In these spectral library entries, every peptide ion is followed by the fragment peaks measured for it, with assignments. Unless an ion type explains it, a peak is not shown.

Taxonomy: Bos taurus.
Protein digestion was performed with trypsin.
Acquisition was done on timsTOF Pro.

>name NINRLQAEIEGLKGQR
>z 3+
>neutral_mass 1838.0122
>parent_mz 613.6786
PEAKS
329.705   370 (y_6++)
360.199   239 (y_3)
370.217   345 (b_6++)
394.230   203 (y_7++)
405.734   139 (b_7++)
450.767   273 (y_8++)
470.252   376 (b_8++)
488.296   496 (y_4)
498.284   89 (b_4)
526.798   120 (b_9++)
601.381   102 (y_5)
605.825   81 (y_11-H2O++)
607.675   311 (precursor-H2O+++)
608.003   938 (precursor-NH3+++)
611.360   131 (b_5)
658.399   1000 (y_6)
676.362   100 (b_12++)
739.422   247 (b_6)
787.439   792 (y_7)
797.933   177 (y_14-NH3++)
806.447   546 (y_14++)
810.455   87 (b_7)
862.985   87 (y_15++)
900.526   212 (y_8)
939.497   617 (b_8)
$$$$
Posterior probability: 0.99

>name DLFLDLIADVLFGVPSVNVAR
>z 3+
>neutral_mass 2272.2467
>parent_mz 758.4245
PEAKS
286.140   25 (ADV internal)
371.715   98 (y_7++)
376.188   77 (b_3)
399.224   24 (IADV internal)
421.245   24 (y_8++)
523.291   25 (y_10++)
558.330   38 (y_5)
604.299   87 (b_5)
645.366   44 (y_6)
689.388   27 (a_6)
717.383   92 (b_6)
742.422   1000 (y_7)
830.472   32 (b_7)
841.480   20 (y_8)
898.506   153 (y_9)
1016.533   32 (b_9)
1045.582   22 (y_10)
1115.605   29 (b_10)
$$$$
Posterior probability: 0.99

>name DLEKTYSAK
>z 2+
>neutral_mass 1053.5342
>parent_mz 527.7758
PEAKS
358.162   179 (b_3)
468.247   247 (y_4)
470.262   229 (y_8++)
518.768   740 (precursor-H2O++)
519.263   690 (precursor-NH3++)
569.291   860 (y_5)
697.389   666 (y_6)
826.428   1000 (y_7)
$$$$
Posterior probability: 0.98